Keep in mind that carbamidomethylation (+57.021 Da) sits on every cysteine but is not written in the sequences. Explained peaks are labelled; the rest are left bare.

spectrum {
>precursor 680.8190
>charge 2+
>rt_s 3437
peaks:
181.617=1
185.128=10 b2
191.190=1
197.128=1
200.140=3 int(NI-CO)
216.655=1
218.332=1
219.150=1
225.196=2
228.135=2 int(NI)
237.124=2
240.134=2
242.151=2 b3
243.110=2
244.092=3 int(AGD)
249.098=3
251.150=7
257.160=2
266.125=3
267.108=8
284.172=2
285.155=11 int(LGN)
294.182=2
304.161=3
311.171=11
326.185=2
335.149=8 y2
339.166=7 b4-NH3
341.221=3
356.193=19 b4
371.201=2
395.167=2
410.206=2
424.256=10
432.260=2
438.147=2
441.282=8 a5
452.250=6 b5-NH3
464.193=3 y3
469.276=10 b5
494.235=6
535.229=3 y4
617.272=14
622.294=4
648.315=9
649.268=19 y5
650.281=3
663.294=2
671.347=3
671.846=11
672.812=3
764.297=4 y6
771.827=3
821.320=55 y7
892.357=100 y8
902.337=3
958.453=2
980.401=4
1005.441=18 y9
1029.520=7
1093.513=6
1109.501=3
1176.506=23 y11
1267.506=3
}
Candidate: ALGNIAGDNAECR (confidence 99%)
Formula: C53H89N19O21S; Monoisotopic mass: 1359.6201 Da; Matched intensity: 65%; From protein: Importin subunit alpha-6 (KPNA5, O15131); Residues: 193-205; Measured neutral mass: 1359.623 Da

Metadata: Organism(s): Homo sapiens. Recorded for this sample: material: cell lysate tryptic digest; method: 1D RP UHPLC-MS/MS, 360 min gradient. Fragmentation technique: HCD.